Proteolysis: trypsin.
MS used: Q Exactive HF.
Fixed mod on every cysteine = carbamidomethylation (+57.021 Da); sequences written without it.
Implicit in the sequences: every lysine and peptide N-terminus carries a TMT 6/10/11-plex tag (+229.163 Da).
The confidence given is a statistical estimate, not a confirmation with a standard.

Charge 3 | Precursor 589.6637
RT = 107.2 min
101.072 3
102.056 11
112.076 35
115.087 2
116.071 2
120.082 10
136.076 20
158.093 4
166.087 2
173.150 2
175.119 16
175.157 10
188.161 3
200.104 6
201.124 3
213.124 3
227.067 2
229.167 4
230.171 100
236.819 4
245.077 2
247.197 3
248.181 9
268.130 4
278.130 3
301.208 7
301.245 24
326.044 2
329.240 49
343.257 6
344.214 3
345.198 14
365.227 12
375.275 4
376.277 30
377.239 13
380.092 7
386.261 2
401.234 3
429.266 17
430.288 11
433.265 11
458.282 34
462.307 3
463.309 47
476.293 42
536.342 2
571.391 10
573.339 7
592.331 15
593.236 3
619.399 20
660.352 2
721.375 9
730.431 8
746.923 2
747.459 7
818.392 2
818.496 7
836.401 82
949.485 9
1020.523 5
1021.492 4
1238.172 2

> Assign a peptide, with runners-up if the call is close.
AQYEDIAQRSK - 99%

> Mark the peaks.
y1 at 376.277, y2 at 463.309, b1 at 301.208, b2 at 429.266, b3 at 592.331, b4 at 721.375, b5 at 836.401, b6 at 949.485, b7 at 1020.523, b5-18 at 818.392, imm(Q) at 101.072, imm(E) at 102.056, imm(Y) at 136.076, cleaved tag at 230.171